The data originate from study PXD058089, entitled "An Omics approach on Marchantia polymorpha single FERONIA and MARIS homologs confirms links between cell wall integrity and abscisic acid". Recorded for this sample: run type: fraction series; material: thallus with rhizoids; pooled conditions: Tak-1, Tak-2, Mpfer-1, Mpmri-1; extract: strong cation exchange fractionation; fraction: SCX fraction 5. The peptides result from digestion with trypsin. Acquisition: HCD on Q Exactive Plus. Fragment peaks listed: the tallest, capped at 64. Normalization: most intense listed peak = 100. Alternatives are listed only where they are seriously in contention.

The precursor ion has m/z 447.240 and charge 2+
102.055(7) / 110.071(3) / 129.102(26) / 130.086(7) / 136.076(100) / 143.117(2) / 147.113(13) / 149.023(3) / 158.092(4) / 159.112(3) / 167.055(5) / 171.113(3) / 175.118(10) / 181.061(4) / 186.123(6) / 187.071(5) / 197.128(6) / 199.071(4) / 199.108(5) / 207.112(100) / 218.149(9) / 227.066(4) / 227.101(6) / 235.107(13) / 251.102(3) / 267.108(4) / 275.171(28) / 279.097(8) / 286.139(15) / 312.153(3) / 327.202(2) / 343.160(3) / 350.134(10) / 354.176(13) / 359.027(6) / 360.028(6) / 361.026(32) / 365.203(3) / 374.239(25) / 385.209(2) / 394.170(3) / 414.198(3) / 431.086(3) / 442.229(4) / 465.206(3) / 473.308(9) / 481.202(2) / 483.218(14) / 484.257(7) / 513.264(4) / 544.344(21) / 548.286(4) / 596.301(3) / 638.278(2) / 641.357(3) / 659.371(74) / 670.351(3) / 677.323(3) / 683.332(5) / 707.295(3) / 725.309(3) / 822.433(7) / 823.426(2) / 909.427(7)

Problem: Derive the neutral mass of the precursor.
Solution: Neutral mass = 2 × (m/z − 1.00728) = 892.465 Da.

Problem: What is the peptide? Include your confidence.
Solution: AYDAVVGAK 99%

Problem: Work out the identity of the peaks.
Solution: y1-H2O 129.102, y1-NH3 130.086, imm(Y) 136.076, int(AV-CO) 143.117, y1 147.113, int(AV) 171.113, int(DA) 187.071, a2 207.112, y2 218.149, b2 235.107, int(YD-CO) 251.102, y3 275.171, int(YD) 279.097, int(DAV) 286.139, int(AVVG) 327.202, b3 350.134, y4 374.239, int(DAVV) 385.209, y5 473.308, y6 544.344, y7-H2O 641.357, y7 659.371, y8 822.433

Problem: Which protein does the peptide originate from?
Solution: Uncharacterized protein (AXG93_4491s1000, A0A176WQC3), residues 529 to 537 (shared; other genes: 1).

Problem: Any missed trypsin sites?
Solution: Zero missed sites.

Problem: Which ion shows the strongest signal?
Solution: For m/z 136.076, the assignment is imm(Y): the immonium ion of tyrosine.